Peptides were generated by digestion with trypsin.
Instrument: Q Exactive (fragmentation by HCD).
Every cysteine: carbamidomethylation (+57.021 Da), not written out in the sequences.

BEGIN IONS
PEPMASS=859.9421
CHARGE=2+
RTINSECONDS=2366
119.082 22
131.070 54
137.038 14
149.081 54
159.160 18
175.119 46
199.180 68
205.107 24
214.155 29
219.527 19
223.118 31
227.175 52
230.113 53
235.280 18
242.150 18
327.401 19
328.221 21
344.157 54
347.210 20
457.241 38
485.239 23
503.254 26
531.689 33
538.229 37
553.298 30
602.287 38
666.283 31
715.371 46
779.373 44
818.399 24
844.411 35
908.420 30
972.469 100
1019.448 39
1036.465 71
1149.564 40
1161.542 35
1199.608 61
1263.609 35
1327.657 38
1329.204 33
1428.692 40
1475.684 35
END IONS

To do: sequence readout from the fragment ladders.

Precursor at m/z 859.9421 and 2+, hence neutral mass 1717.870 Da.

The y series goes from the C-terminus, and its starting value is water plus a proton (19.018):
y1 175.119: +156.101 = R
y? 538.229: +363.110 = unidentified residues
y? 666.283: +128.054 = Q
y? 779.373: +113.090 = L/I
y? 908.420: +129.047 = E
y? 1036.465: +128.045 = Q
y? 1149.564: +113.099 = L/I
y? 1263.609: +114.045 = N
Remainder from the last y ion to MH+: 455.27 = unidentified residues

b series, read from the N-terminus, beginning at a proton (1.007):
b2 227.175: +226.168 = a mass that would fit L/I + L/I
b3 328.221: +101.046 = T

b 328.221 plus y 1263.609 differs from the neutral mass plus two protons by 128.05 = Q

These steps get as far as <gap 226.168>TQNLQELQ<gap 363.110>R, leaving the gaps open. Any L could be I.

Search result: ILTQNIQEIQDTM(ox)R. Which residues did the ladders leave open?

226.168 = IL (calculated 226.168)
363.110 = DTM(ox) (calculated 363.110)
Peptide mass: 1717.867 Da (calculated).

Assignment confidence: 0.99
Marked peaks: y8-CH4SO at 972.469 | y8 at 1036.465 | a2 at 199.180 | y10-CH4SO at 1199.608 | int(TQN) at 344.157 | b2 at 227.175 | y1 at 175.119 | y6-CH4SO at 715.371 | y6 at 779.373 | y9 at 1149.564 | y8-NH3 at 1019.448 | y5-CH4SO at 602.287 | int(LTQN) at 457.241 | y11-CH4SO at 1327.657 | y4 at 538.229 | y7-CH4SO at 844.411 | y10 at 1263.609 | y12-NH3 at 1475.684 | y5 at 666.283 | b5-NH3 at 553.298 | y7 at 908.420 | int(NIQE) at 485.239 | b3 at 328.221